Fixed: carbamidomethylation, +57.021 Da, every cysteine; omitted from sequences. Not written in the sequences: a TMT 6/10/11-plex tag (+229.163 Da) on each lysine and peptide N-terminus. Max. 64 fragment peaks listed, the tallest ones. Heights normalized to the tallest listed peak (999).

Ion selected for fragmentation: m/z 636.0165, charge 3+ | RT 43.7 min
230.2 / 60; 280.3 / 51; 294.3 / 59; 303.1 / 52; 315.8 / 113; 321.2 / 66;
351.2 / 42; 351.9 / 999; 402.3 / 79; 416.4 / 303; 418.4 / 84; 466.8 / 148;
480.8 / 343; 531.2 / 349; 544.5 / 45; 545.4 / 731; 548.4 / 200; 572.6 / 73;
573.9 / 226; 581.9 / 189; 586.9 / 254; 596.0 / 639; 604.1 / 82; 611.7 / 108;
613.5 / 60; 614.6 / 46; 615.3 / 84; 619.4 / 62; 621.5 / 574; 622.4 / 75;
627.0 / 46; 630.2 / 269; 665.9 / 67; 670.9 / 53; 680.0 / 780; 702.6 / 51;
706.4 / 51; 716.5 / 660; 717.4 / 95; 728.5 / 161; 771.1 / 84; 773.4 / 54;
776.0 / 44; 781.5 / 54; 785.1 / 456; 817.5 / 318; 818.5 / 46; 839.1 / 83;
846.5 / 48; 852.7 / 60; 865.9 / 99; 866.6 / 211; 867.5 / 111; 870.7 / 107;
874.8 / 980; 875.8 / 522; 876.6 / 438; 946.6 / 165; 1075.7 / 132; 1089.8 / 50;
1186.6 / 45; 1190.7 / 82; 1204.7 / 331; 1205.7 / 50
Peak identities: {"351.9": "b2(2+)", "680.0": "b8(2+)", "545.4": "b5(2+)", "716.5": "y6", "596.0": "b6(2+)", "785.1": "b10(2+)", "480.8": "b4(2+)", "1204.7": "y10", "817.5": "y7", "416.4": "b3(2+)", "630.2": "precursor-H2O(3+)", "586.9": "b6-H2O(2+)", "866.6": "b11(2+)", "548.4": "y4", "946.6": "y8", "728.5": "b9(2+)", "1075.7": "y9", "717.4": "y6 13C", "1190.7": "b6", "321.2": "y2-NH3", "619.4": "y5", "294.3": "b1(2+)", "670.9": "b8-H2O(2+)", "702.6": "b2", "1089.8": "b5", "1205.7": "y10 13C", "818.5": "y7 13C", "1186.6": "y10-H2O", "776.0": "b10-H2O(2+)"}
Call: KDEEETPAPIYR (almost certain, 99%)
Modifications: only the fixed ones | Formula: C79[13C]8H138N18[15N]2O27 | Monoisotopic mass: 1905.0249 Da | Error: +1.4 ppm | Bond coverage: 11 of 11 | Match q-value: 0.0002 | Source protein: E3 ubiquitin-protein ligase HERC2 (HERC2, O95714) | Position in protein: 82-93 | Measured neutral mass: 1905.028 Da | Residues whose order the peaks leave open: none

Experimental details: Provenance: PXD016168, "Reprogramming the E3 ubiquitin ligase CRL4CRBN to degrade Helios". Species of origin: Homo sapiens. Sample conditions: run type: fraction series; strain: Jurkat; material: cells; health: T-cell acute lymphoblastic leukemia cell line; time: 4 hours; tmt channels: vehicle (DMSO) x3, ALV1 1 µM, ALV2 1 µM; fraction: 20. Digested with trypsin. Acquisition: CID on Orbitrap Fusion Lumos. Fragment m/z values are accurate only to about 0.5.